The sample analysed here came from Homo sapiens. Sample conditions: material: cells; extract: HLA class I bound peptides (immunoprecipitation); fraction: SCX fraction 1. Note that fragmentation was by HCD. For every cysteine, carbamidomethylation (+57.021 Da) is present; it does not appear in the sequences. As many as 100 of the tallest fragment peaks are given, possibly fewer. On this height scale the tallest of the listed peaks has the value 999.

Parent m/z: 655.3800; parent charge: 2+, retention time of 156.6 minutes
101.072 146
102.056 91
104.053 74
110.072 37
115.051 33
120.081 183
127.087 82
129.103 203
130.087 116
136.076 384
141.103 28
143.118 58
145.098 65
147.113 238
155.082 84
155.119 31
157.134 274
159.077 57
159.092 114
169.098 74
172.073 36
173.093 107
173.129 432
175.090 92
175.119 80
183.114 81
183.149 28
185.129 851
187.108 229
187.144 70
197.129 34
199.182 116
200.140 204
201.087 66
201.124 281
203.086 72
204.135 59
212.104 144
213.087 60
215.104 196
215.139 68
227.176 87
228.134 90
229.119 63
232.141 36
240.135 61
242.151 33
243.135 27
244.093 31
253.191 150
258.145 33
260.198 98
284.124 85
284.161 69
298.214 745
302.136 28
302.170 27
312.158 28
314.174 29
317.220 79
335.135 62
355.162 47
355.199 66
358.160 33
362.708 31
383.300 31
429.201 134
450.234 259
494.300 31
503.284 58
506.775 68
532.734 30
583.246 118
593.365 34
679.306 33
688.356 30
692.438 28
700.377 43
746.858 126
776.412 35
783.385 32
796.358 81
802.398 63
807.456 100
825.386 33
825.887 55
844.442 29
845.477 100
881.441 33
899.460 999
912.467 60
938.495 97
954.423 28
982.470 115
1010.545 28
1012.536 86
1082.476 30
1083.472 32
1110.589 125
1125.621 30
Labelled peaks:
- y1 +K, 147.113
- y2 +G, 204.135
- y3 +L, 317.220
- y5 +AD, 503.284
- y9, 899.460
- y9^2, 450.234
- y10 +L, 1012.536
- y10^2, 506.775
- y11 +L, 1125.621
- b2 +IA, 185.129
- b3 +L, 298.214
- y1-H2O, 129.103
- y1-NH3, 130.087
- y2-NH3, 187.108
- a2, 157.134
- int. PNNAAD, 583.246
Possible peptides:
#1 IALLPNNAADLGK (confident, 99%)
Modified residues: none; Formula: C58H100N16O18; Calculated monoisotopic mass: 1308.7402 Da; Precursor mass error: +4.0 ppm; Backbone bonds with an ion: 7 of 12; Protein match: Collagen and calcium-binding EGF domain-containing protein 1 (CCBE1, Q6UXH8); Precursor neutral mass: 1308.745 Da